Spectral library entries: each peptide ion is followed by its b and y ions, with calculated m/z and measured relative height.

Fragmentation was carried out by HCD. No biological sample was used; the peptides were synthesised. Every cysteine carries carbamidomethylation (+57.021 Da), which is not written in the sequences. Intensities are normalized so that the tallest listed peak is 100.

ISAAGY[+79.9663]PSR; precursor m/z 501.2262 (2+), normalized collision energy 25
> Ion at 175.119, int. 2 [y1]
> Ion at 201.123, int. 39 [b2]
> Ion at 272.160, int. 17 [b3]
> Ion at 330.131, int. 12 [y5 2+]
> Ion at 343.198, int. 10 [b4]
> Ion at 359.204, int. 24 [y3]
> Ion at 365.650, int. 28 [y6 2+]
> Ion at 401.168, int. 41 [y7 2+]
> Ion at 444.684, int. 22 [y8 2+]
> Ion at 602.233, int. 10 [y4]
> Ion at 643.249, int. 3 [b6]
> Ion at 659.255, int. 98 [y5]
> Ion at 730.292, int. 74 [y6]
> Ion at 801.329, int. 100 [y7]
> Ion at 888.361, int. 83 [y8]

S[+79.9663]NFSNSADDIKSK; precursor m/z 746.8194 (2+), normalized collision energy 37
> Ion at 147.113, int. 16 [y1]
> Ion at 234.145, int. 76 [y2]
> Ion at 282.049, int. 23 [b2]
> Ion at 362.240, int. 72 [y3]
> Ion at 429.117, int. 15 [b3]
> Ion at 475.324, int. 48 [y4]
> Ion at 489.249, int. 4 [y9 2+]
> Ion at 532.765, int. 5 [y10 2+]
> Ion at 590.351, int. 27 [y5]
> Ion at 606.299, int. 4 [y11 2+]
> Ion at 663.320, int. 2 [y12 2+]
> Ion at 705.378, int. 30 [y6]
> Ion at 776.415, int. 31 [y7]
> Ion at 863.447, int. 51 [y8]
> Ion at 977.490, int. 44 [y9]
> Ion at 1064.522, int. 100 [y10]
> Ion at 1211.590, int. 10 [y11]

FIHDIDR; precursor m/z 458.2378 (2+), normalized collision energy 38
> Ion at 175.119, int. 67 [y1]
> Ion at 290.146, int. 8 [y2]
> Ion at 328.162, int. 87 [y5 2+]
> Ion at 384.704, int. 4 [y6 2+]
> Ion at 398.219, int. 5 [b3]
> Ion at 403.230, int. 68 [y3]
> Ion at 518.257, int. 100 [y4]
> Ion at 655.316, int. 68 [y5]
> Ion at 768.400, int. 4 [y6]

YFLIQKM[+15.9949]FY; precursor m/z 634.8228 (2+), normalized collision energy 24
> Ion at 182.081, int. 20 [y1]
> Ion at 311.139, int. 100 [b2]
> Ion at 329.150, int. 24 [y2]
> Ion at 423.215, int. 4 [y6 2+]
> Ion at 424.223, int. 60 [b3]
> Ion at 470.752, int. 18 [b7 2+]
> Ion at 476.185, int. 6 [y3]
> Ion at 479.757, int. 18 [y7 2+]
> Ion at 537.307, int. 18 [b4]
> Ion at 544.286, int. 27 [b8 2+]
> Ion at 553.291, int. 9 [y8 2+]
> Ion at 604.280, int. 27 [y4]
> Ion at 665.366, int. 10 [b5]
> Ion at 732.339, int. 62 [y5]
> Ion at 793.461, int. 9 [b6]
> Ion at 845.423, int. 66 [y6]
> Ion at 940.496, int. 32 [b7]
> Ion at 958.507, int. 94 [y7]
> Ion at 1087.564, int. 23 [b8]
> Ion at 1105.575, int. 10 [y8]

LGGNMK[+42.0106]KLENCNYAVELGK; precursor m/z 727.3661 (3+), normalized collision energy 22
> Ion at 147.113, int. 4 [y1]
> Ion at 171.113, int. 14 [b2]
> Ion at 204.134, int. 22 [y2]
> Ion at 228.134, int. 5 [b3]
> Ion at 317.218, int. 17 [y3]
> Ion at 342.177, int. 13 [b4]
> Ion at 446.261, int. 25 [y4]
> Ion at 473.218, int. 10 [b5]
> Ion at 507.276, int. 19 [b9 2+]
> Ion at 527.255, int. 20 [y9 2+]
> Ion at 545.329, int. 23 [y5]
> Ion at 564.298, int. 18 [b10 2+]
> Ion at 584.277, int. 24 [y10 2+]
> Ion at 616.366, int. 56 [y6]
> Ion at 643.323, int. 17 [b6]
> Ion at 644.313, int. 30 [b11 2+]
> Ion at 701.334, int. 18 [b12 2+]
> Ion at 705.340, int. 13 [y12 2+]
> Ion at 769.388, int. 42 [y13 2+]
> Ion at 771.418, int. 9 [b7]
> Ion at 779.430, int. 33 [y7]
> Ion at 782.866, int. 35 [b13 2+]
> Ion at 818.385, int. 11 [b14 2+]
> Ion at 854.440, int. 74 [y14 2+]
> Ion at 867.919, int. 14 [b15 2+]
> Ion at 884.502, int. 8 [b8]
> Ion at 893.473, int. 32 [y8]
> Ion at 919.961, int. 48 [y15 2+]
> Ion at 932.440, int. 19 [b16 2+]
> Ion at 976.982, int. 20 [y16 2+]
> Ion at 988.982, int. 8 [b17 2+]
> Ion at 1005.493, int. 51 [y17 2+]
> Ion at 1013.545, int. 13 [b9]
> Ion at 1034.004, int. 100 [y18 2+]
> Ion at 1053.503, int. 19 [y9]
> Ion at 1127.588, int. 9 [b10]
> Ion at 1167.546, int. 20 [y10]
> Ion at 1296.589, int. 4 [y11]

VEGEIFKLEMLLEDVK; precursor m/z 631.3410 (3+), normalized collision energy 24
> Ion at 147.113, int. 3 [y1]
> Ion at 229.118, int. 32 [b2]
> Ion at 246.181, int. 8 [y2]
> Ion at 286.140, int. 3 [b3]
> Ion at 358.713, int. 1 [y6 2+]
> Ion at 361.208, int. 3 [y3]
> Ion at 415.182, int. 3 [b4]
> Ion at 458.761, int. 1 [b8 2+]
> Ion at 490.251, int. 5 [y4]
> Ion at 523.282, int. 3 [b9 2+]
> Ion at 545.297, int. 3 [y9 2+]
> Ion at 588.802, int. 1 [b10 2+]
> Ion at 603.335, int. 10 [y5]
> Ion at 609.344, int. 3 [y10 2+]
> Ion at 645.344, int. 1 [b11 2+]
> Ion at 675.335, int. 1 [b6]
> Ion at 682.878, int. 9 [y11 2+]
> Ion at 716.419, int. 9 [y6]
> Ion at 739.420, int. 10 [y12 2+]
> Ion at 803.942, int. 5 [y13 2+]
> Ion at 823.921, int. 4 [b14 2+]
> Ion at 832.452, int. 100 [y14 2+]
> Ion at 847.459, int. 5 [y7]
> Ion at 896.974, int. 31 [y15 2+]
> Ion at 976.502, int. 4 [y8]
> Ion at 1045.556, int. 4 [b9]
> Ion at 1089.586, int. 3 [y9]
> Ion at 1176.597, int. 3 [b10]

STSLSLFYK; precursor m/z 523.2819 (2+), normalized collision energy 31
> Ion at 147.113, int. 13 [y1]
> Ion at 189.087, int. 38 [b2]
> Ion at 276.119, int. 3 [b3]
> Ion at 310.176, int. 29 [y2]
> Ion at 457.245, int. 28 [y3]
> Ion at 570.329, int. 13 [y4]
> Ion at 657.361, int. 58 [y5]
> Ion at 770.445, int. 29 [y6]
> Ion at 857.477, int. 100 [y7]
> Ion at 958.524, int. 3 [y8]

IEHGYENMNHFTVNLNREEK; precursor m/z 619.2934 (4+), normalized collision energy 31
> Ion at 147.113, int. 47 [y1]
> Ion at 243.134, int. 40 [b2]
> Ion at 380.193, int. 60 [b3]
> Ion at 394.717, int. 7 [y6 2+]
> Ion at 422.185, int. 6 [b7 2+]
> Ion at 437.214, int. 13 [b4]
> Ion at 451.738, int. 13 [y7 2+]
> Ion at 462.909, int. 32 [y11 3+]
> Ion at 500.923, int. 6 [y12 3+]
> Ion at 501.272, int. 22 [y8 2+]
> Ion at 544.603, int. 4 [y13 3+]
> Ion at 551.796, int. 38 [y9 2+]
> Ion at 561.299, int. 10 [y4]
> Ion at 582.618, int. 7 [y14 3+]
> Ion at 600.278, int. 15 [b5]
> Ion at 613.256, int. 22 [b10 2+]
> Ion at 625.330, int. 87 [y10 2+]
> Ion at 675.342, int. 47 [y5]
> Ion at 679.986, int. 12 [y16 3+]
> Ion at 686.791, int. 10 [b11 2+]
> Ion at 690.659, int. 15 [b17 3+]
> Ion at 693.860, int. 62 [y11 2+]
> Ion at 698.994, int. 62 [y17 3+]
> Ion at 729.320, int. 24 [b6]
> Ion at 733.673, int. 34 [b18 3+]
> Ion at 737.314, int. 19 [b12 2+]
> Ion at 744.680, int. 100 [y18 3+]
> Ion at 750.881, int. 29 [y12 2+]
> Ion at 776.687, int. 16 [b19 3+]
> Ion at 786.849, int. 9 [b13 2+]
> Ion at 787.694, int. 6 [y19 3+]
> Ion at 788.426, int. 24 [y6]
> Ion at 816.402, int. 15 [y13 2+]
> Ion at 843.363, int. 25 [b7]
> Ion at 843.870, int. 18 [b14 2+]
> Ion at 873.423, int. 29 [y14 2+]
> Ion at 902.469, int. 40 [y7]
> Ion at 937.944, int. 22 [y15 2+]
> Ion at 974.404, int. 13 [b8]
> Ion at 1001.537, int. 15 [y8]
> Ion at 1019.476, int. 7 [y16 2+]
> Ion at 1047.987, int. 22 [y17 2+]
> Ion at 1088.447, int. 22 [b9]
> Ion at 1102.585, int. 28 [y9]
> Ion at 1249.654, int. 16 [y10]

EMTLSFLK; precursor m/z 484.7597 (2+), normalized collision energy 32
> Ion at 147.113, int. 34 [y1]
> Ion at 260.197, int. 32 [y2]
> Ion at 261.090, int. 5 [b2]
> Ion at 354.718, int. 3 [y6 2+]
> Ion at 362.138, int. 1 [b3]
> Ion at 407.265, int. 21 [y3]
> Ion at 494.297, int. 100 [y4]
> Ion at 607.381, int. 37 [y5]
> Ion at 708.429, int. 67 [y6]
> Ion at 839.470, int. 4 [y7]

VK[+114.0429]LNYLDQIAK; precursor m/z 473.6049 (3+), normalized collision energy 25
> Ion at 147.113, int. 10 [y1]
> Ion at 218.150, int. 6 [y2]
> Ion at 287.663, int. 2 [y5 2+]
> Ion at 331.234, int. 6 [y3]
> Ion at 342.214, int. 3 [b2]
> Ion at 344.205, int. 10 [y6 2+]
> Ion at 366.706, int. 3 [b5 2+]
> Ion at 425.737, int. 2 [y7 2+]
> Ion at 455.298, int. 3 [b3]
> Ion at 459.293, int. 8 [y4]
> Ion at 569.341, int. 20 [b4]
> Ion at 574.320, int. 100 [y5]
> Ion at 687.404, int. 35 [y6]
> Ion at 732.404, int. 56 [b5]
> Ion at 845.488, int. 2 [b6]
> Ion at 850.467, int. 5 [y7]
> Ion at 1088.573, int. 3 [b8]

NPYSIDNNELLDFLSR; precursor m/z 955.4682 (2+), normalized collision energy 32
> Ion at 175.119, int. 11 [y1]
> Ion at 212.103, int. 24 [b2]
> Ion at 262.151, int. 21 [y2]
> Ion at 375.166, int. 53 [b3]
> Ion at 375.235, int. 18 [y3]
> Ion at 462.198, int. 20 [b4]
> Ion at 522.303, int. 75 [y4]
> Ion at 575.282, int. 2 [b5]
> Ion at 637.330, int. 42 [y5]
> Ion at 690.309, int. 7 [b6]
> Ion at 750.414, int. 35 [y6]
> Ion at 804.352, int. 2 [b7]
> Ion at 863.499, int. 37 [y7]
> Ion at 898.447, int. 12 [y15 2+]
> Ion at 992.541, int. 24 [y8]
> Ion at 1047.438, int. 2 [b9]
> Ion at 1106.584, int. 24 [y9]
> Ion at 1160.522, int. 2 [b10]
> Ion at 1220.627, int. 48 [y10]
> Ion at 1335.654, int. 100 [y11]
> Ion at 1448.738, int. 46 [y12]
> Ion at 1535.770, int. 87 [y13]
> Ion at 1698.833, int. 17 [y14]

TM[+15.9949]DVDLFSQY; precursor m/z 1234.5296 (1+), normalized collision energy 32
> Ion at 182.081, int. 2 [y1]
> Ion at 249.090, int. 46 [b2]
> Ion at 310.140, int. 8 [y2]
> Ion at 364.117, int. 100 [b3]
> Ion at 397.172, int. 6 [y3]
> Ion at 463.186, int. 30 [b4]
> Ion at 578.213, int. 70 [b5]
> Ion at 691.297, int. 21 [b6]
> Ion at 838.365, int. 6 [b7]
> Ion at 925.397, int. 2 [b8]

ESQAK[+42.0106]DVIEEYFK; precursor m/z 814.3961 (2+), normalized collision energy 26
> Ion at 147.113, int. 8 [y1]
> Ion at 217.082, int. 1 [b2]
> Ion at 294.181, int. 14 [y2]
> Ion at 345.140, int. 10 [b3]
> Ion at 416.178, int. 10 [b4]
> Ion at 457.245, int. 19 [y3]
> Ion at 586.287, int. 26 [y4]
> Ion at 606.811, int. 7 [y9 2+]
> Ion at 642.330, int. 4 [y10 2+]
> Ion at 701.310, int. 4 [b6]
> Ion at 706.359, int. 12 [y11 2+]
> Ion at 715.330, int. 40 [y5]
> Ion at 749.875, int. 2 [y12 2+]
> Ion at 800.378, int. 5 [b7]
> Ion at 828.414, int. 50 [y6]
> Ion at 913.463, int. 2 [b8]
> Ion at 927.482, int. 28 [y7]
> Ion at 1042.509, int. 100 [y8]
> Ion at 1171.548, int. 2 [b10]
> Ion at 1212.615, int. 53 [y9]
> Ion at 1283.652, int. 49 [y10]
> Ion at 1411.710, int. 2 [y11]

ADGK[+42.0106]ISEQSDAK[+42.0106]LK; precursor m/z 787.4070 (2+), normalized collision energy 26
> Ion at 147.113, int. 4 [y1]
> Ion at 187.071, int. 1 [b2]
> Ion at 260.197, int. 7 [y2]
> Ion at 414.198, int. 45 [b4]
> Ion at 430.302, int. 6 [y3]
> Ion at 501.340, int. 7 [y4]
> Ion at 527.282, int. 19 [b5]
> Ion at 580.812, int. 1 [y10 2+]
> Ion at 614.314, int. 3 [b6]
> Ion at 616.366, int. 4 [y5]
> Ion at 665.864, int. 3 [y11 2+]
> Ion at 694.375, int. 5 [y12 2+]
> Ion at 703.398, int. 15 [y6]
> Ion at 743.357, int. 3 [b7]
> Ion at 831.457, int. 17 [y7]
> Ion at 871.416, int. 3 [b8]
> Ion at 958.448, int. 1 [b9]
> Ion at 960.500, int. 17 [y8]
> Ion at 1047.532, int. 100 [y9]
> Ion at 1073.475, int. 1 [b10]
> Ion at 1144.512, int. 1 [b11]
> Ion at 1160.616, int. 46 [y10]
> Ion at 1314.617, int. 2 [b12]
> Ion at 1427.701, int. 2 [b13]